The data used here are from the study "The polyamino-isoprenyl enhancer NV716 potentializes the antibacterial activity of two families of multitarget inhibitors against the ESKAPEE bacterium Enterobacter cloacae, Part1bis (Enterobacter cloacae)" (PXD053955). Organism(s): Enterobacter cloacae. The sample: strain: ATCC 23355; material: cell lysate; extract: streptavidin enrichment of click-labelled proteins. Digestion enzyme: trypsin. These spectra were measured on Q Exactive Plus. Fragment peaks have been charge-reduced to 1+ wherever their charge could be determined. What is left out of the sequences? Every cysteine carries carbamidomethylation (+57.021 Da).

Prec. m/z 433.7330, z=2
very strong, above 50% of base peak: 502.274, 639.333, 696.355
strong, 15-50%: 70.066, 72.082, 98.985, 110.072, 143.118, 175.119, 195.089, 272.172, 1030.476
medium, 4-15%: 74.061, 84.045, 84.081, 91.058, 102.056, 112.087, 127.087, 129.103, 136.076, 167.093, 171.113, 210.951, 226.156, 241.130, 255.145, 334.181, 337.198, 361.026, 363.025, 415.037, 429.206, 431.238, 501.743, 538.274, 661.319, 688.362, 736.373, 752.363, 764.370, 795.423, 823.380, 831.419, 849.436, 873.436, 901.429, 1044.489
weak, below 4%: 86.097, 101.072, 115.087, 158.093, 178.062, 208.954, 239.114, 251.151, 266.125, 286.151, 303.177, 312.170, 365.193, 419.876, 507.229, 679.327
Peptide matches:
  AVGHAQQR	99%
Formula: C35H59N15O11
Error: -0.5 ppm
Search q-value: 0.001
Termini: one end was not made by the enzyme
Order not fixed by the main ion series: none
Peak assignments:
72.08: imm V
84.05: imm Q-17
101.07: imm Q
110.07: imm H
112.09: imm R-17
143.12: a2
158.09: y1-17
167.09: GH-28 internal
171.11: b2
175.12: y1
195.09: GH internal
266.13: GHA internal
286.15: y2-17
303.18: y2
337.20: a4
365.19: b4
431.24: y3
502.27: y4
639.33: y5
679.33: y6-17
696.36: y6
795.42: y7